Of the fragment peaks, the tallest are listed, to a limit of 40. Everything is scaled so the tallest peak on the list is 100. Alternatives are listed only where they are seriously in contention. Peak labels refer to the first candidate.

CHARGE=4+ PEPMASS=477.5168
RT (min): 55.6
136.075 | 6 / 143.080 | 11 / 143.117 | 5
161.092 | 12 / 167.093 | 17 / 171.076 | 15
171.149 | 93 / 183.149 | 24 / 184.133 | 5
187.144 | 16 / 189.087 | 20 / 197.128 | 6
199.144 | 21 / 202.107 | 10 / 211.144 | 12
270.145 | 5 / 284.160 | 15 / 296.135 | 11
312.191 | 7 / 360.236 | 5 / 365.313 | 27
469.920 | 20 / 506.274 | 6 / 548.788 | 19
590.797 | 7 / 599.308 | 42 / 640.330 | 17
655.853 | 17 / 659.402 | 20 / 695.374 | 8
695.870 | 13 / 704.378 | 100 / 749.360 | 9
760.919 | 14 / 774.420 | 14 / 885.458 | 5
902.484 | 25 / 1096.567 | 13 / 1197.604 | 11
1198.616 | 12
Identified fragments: 360.24 is y3 +RGK, 659.40 is y5 +WL, 774.42 is y6 +D, 902.48 is y7 +Q, 1096.57 is y8 +H[+57.0215], 548.79 is y8++, 1197.60 is y9 +T, 599.31 is y9++, 655.85 is y10++ +I, 704.38 is y11++ +P, 469.92 is y11+++, 760.92 is y12++ +L, 199.14 is b2 +VV, 885.46 is y7-NH3, 590.80 is y9-NH3++, 695.37 is y11-H2O++, 695.87 is y11-NH3++, 171.15 is a2, 161.09 is int ST-CO, 171.08 is int ST-H2O, 183.15 is int LP-CO, 189.09 is int ST, 211.14 is int LP, 296.14 is int TH[+57.0215], 312.19 is int TLP, 506.27 is int PITH[+57.0215], 749.36 is int PITH[+57.0215]QD, 1198.62 is y9 M+1
Candidate: VVSTLPITH[+57.0215]QDWLRGK
Probability: 90%
Could also be: none
Precursor error: -2.3 ppm | Share of listed intensity explained: 80% | Bond coverage: 10 of 15

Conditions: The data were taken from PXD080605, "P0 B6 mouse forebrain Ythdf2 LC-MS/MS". Derived from Mus musculus. For digestion, trypsin was used. Fragment spectra were generated by HCD and measured on Q Exactive Plus.